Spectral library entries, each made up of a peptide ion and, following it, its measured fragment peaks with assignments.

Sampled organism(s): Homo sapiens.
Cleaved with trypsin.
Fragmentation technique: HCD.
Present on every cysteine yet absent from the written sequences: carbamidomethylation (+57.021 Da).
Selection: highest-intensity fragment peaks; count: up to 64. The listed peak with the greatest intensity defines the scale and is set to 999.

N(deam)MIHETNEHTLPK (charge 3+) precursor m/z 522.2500
110.071 682 immonium H
120.081 155
129.102 470 y1-H2O+
130.086 169 y1-NH3+
147.113 256 y1+
154.049 111
166.061 121
167.055 78
171.076 746
219.079 415 a2+
226.155 241 y2-H2O+
239.113 109 internal-HT
244.165 999 y2+
247.074 468 b2+
249.097 79 internal-HE-H2O
251.149 178 internal-IH
267.108 247 internal-HE
272.969 76
298.181 88 y5++
299.062 157
300.061 178
301.059 334
357.249 106 y3+
374.653 82
380.191 85 internal-IHE
402.535 258 y10+++
425.178 109
440.231 197 y11+++
458.297 131 y4+
458.716 93
472.712 228
484.243 98
497.215 168 b4+
516.247 95 precursor-H2O+++
516.580 234 precursor-NH3+++
525.764 131 y9-H2O++
554.229 253 b9++
582.247 89
582.744 196
594.293 157 y10-H2O++
595.366 140
595.747 354 b10-H2O++
603.298 540 y10++
604.752 331 b10++
611.236 138
626.259 156 b5+
638.295 98
638.789 136
651.334 76
652.290 150 b11-H2O++
659.844 155 y11++
661.297 85 b11++
712.286 79
769.368 92
807.359 94
831.335 85
841.357 72 b7+
884.484 81
939.488 160 y8+
944.409 156
945.424 76
962.431 111
970.386 191 b8+
1068.528 123 y9+
Confidence: very likely